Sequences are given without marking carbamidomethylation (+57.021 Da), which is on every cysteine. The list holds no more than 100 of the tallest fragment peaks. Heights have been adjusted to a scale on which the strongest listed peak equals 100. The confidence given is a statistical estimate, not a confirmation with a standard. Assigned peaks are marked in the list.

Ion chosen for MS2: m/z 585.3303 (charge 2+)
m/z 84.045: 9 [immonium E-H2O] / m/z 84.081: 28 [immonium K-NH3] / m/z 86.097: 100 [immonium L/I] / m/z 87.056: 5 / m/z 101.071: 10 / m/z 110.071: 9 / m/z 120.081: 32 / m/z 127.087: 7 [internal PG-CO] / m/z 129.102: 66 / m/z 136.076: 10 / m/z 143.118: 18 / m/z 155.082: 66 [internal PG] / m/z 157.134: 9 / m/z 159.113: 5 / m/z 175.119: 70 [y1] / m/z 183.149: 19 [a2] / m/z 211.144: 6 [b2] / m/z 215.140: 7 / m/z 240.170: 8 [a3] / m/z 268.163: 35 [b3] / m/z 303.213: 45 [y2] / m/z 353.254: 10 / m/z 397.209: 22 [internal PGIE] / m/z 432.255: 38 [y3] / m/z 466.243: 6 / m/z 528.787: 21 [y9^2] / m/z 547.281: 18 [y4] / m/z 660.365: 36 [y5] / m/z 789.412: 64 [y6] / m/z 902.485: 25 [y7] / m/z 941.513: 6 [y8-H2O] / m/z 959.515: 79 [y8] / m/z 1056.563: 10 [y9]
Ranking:
- LPGIEIDEKR [almost certain]
Elemental formula: C51H88N14O17
Theoretical neutral mass: 1168.6452 Da
Matched intensity: 79%
Bond coverage: 9 of 9

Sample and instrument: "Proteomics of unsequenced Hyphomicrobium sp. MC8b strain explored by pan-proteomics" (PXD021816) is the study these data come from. Biological source: Hyphomicrobium sp. MC8b. Experimental condition: strain: MC8b; material: cells; medium: mineral minimal medium; time: exponential phase; genome: PRJEB40967. Proteins were subjected to digestion with trypsin. Source instrument: Q Exactive HF.